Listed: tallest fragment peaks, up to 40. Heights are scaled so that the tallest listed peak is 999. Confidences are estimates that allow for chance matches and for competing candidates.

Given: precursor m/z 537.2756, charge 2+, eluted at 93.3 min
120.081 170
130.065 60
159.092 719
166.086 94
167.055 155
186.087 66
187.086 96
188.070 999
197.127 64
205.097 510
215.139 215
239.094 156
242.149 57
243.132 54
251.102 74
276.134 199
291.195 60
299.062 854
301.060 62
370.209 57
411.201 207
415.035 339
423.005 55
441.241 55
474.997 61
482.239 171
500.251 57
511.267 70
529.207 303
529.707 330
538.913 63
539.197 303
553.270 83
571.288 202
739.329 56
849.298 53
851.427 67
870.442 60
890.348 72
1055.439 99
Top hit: ELWAALNAW 99%
PTMs: none | Cleavages seen: 5 of 8 | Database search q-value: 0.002 | Measured neutral mass: 1072.537 Da | Residues whose order the peaks leave open: E1-L2, W3-A4, L6-N7
Annotation: 205.10 is y(1), 276.13 is y(2), 243.13 is b(2), 500.25 is b(4), 571.29 is b(5), 187.09 is y(1)-H2O, 411.20 is b(3)-H2O, 482.24 is b(4)-H2O, 215.14 is a(2), 370.21 is internal-AALN, 159.09 is Imm-W

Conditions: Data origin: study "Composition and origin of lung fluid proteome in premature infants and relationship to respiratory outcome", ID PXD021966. Sampled organism(s): Homo sapiens. The sample: material: tracheal aspirate; clinical group: intubated premature infant with lung injury. Digested with trypsin. The spectra come from Q Exactive, and fragmentation was by HCD.